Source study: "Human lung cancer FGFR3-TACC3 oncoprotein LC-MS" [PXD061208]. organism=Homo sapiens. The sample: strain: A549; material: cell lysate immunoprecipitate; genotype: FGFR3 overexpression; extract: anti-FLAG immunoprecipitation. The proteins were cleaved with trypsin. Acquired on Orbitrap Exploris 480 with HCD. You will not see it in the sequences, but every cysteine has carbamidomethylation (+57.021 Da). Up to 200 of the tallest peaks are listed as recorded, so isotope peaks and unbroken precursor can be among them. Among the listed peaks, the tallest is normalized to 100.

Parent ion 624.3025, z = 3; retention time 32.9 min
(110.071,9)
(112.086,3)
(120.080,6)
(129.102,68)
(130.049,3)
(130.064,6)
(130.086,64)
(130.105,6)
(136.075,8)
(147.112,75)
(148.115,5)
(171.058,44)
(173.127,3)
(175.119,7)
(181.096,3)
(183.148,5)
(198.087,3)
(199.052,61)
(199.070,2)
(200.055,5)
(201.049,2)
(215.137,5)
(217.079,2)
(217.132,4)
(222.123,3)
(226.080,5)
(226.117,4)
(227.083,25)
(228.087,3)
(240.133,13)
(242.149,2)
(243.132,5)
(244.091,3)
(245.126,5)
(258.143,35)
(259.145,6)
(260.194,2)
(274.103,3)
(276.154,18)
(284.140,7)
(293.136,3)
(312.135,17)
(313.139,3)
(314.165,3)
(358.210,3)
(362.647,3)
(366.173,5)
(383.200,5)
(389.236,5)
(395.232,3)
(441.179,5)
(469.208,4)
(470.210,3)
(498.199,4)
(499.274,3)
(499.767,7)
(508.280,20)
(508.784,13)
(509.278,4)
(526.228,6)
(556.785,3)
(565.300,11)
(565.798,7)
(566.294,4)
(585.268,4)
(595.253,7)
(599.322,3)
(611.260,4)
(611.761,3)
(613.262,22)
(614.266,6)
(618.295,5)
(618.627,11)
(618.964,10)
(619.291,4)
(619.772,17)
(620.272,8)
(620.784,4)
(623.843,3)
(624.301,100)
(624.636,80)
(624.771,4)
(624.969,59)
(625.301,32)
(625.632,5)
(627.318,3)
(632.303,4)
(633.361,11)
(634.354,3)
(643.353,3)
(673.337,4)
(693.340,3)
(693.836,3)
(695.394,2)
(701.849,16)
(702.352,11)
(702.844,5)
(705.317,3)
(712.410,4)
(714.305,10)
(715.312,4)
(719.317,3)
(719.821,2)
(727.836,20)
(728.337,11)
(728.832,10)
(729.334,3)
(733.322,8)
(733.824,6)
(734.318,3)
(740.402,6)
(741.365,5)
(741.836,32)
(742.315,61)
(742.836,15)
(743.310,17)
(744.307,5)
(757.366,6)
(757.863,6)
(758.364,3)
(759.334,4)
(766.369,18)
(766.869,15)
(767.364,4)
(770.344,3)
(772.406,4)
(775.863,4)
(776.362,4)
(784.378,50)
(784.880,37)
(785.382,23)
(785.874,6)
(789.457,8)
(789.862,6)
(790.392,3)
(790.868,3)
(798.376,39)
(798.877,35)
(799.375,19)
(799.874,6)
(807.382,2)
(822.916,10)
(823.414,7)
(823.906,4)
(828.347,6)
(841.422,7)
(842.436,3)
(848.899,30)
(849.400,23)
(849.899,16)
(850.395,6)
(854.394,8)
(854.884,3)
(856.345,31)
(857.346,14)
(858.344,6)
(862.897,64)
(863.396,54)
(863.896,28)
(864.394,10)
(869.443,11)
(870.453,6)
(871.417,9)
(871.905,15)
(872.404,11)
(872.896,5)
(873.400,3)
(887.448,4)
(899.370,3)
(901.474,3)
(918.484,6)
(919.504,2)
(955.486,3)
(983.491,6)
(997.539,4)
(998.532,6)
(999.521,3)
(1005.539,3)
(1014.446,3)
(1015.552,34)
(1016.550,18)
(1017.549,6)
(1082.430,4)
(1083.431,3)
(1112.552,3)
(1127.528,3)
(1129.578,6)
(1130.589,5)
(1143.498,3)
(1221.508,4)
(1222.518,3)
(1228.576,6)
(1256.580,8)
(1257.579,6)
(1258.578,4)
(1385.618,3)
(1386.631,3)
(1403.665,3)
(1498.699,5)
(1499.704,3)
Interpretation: no confident match
Observed mass: 1869.886 Da